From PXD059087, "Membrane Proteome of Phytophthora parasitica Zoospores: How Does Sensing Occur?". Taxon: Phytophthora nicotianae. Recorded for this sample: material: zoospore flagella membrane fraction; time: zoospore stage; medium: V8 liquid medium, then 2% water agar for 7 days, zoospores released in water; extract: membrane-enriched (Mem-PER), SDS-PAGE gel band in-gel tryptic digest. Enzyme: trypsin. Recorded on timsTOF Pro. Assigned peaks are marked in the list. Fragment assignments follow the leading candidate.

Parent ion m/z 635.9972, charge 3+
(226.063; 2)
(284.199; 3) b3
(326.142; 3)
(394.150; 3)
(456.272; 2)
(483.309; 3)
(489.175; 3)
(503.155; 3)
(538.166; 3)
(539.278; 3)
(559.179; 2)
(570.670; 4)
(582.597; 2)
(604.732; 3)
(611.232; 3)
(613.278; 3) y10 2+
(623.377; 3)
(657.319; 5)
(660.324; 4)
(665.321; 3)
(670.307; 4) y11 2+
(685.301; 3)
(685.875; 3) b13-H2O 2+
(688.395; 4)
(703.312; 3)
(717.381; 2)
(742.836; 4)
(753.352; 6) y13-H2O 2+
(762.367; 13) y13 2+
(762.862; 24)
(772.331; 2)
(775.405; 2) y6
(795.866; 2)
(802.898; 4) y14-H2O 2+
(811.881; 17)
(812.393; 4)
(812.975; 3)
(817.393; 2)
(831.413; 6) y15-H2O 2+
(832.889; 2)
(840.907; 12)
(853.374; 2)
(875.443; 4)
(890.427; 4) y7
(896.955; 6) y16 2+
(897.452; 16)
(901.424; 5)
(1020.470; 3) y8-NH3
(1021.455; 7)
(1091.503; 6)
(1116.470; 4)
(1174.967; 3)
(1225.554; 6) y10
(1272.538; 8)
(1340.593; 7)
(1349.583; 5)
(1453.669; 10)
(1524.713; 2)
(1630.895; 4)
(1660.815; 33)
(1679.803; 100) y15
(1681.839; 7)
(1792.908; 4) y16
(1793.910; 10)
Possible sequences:
1. LLGVAINGMFDKEDLDR (confidence 0.99)
Calculated monoisotopic mass: 1904.9666 Da | Residues the ladder does not order: A5-I6, G8-F10, K12-R17